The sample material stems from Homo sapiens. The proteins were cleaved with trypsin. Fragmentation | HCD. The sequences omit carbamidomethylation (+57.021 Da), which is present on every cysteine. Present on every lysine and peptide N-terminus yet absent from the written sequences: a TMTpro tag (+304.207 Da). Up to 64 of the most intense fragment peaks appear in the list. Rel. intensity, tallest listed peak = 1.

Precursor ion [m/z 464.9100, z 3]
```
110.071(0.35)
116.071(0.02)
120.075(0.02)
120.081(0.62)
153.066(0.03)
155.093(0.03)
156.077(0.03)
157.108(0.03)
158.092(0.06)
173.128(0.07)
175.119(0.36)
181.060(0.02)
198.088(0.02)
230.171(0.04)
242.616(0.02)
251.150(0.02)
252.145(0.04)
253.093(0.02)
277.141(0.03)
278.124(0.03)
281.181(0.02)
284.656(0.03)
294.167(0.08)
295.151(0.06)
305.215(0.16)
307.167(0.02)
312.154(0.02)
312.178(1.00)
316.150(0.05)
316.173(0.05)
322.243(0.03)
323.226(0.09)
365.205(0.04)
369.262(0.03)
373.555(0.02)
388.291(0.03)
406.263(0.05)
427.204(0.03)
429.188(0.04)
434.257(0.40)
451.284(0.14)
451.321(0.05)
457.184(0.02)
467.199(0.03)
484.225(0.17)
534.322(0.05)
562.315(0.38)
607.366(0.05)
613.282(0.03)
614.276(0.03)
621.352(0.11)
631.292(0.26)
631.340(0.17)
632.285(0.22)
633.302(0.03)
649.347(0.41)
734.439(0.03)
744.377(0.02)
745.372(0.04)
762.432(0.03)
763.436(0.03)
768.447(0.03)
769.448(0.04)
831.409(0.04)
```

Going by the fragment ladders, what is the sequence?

Taking the precursor at m/z 464.9100 with its charge of 3+, we get a neutral mass of 1391.708 Da.

y ladder as read from the C-terminus, with water plus a proton (19.018) as the base:
y1 175.119: +156.101 = R
y2 312.178: +137.059 = H
y3 427.204: +115.026 = D
y4 484.225: +57.021 = G
y5 631.292: +147.067 = F
y6 744.377: +113.085 = L/I
y7 831.409: +87.032 = S
Delta (MH+ - last y): 561.31 = a gap consistent with A + W, or C(+57.02) + P, or E + Q, after taking off the terminal +304.21

Start at 1.007 (a proton) and follow the b series from the N-terminus:
b1 434.257: +433.250 = E with the terminal +304.21
b2 562.315: +128.058 = Q
b3 649.347: +87.032 = S
b4 762.432: +113.085 = L/I

The matched peptide reads EQSIFGDHR and has a calculated mass of 1391.712 Da. Telling L from I takes more than these masses.

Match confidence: 0.99
Explained peaks: 110.071 (H immonium) | 120.081 (F immonium) | 157.108 (y1-H2O+) | 158.092 (y1-NH3+) | 175.119 (y1+) | 242.616 (y4++) | 253.093 (internal DH) | 294.167 (y2-H2O+) | 295.151 (y2-NH3+) | 305.215 (cleaved tag) | 312.178 (y2+) | 316.150 (y5++) | 406.263 (a1+) | 427.204 (y3+) | 434.257 (b1+) | 457.184 (internal FGDH) | 467.199 (y4-NH3+) | 484.225 (y4+) | 534.322 (a2+) | 562.315 (b2+) | 613.282 (y5-H2O+) | 621.352 (a3+) | 631.292 (y5+) | 631.340 (b3-H2O+) | 649.347 (b3+) | 734.439 (a4+) | 744.377 (y6+) | 762.432 (b4+) | 831.409 (y7+)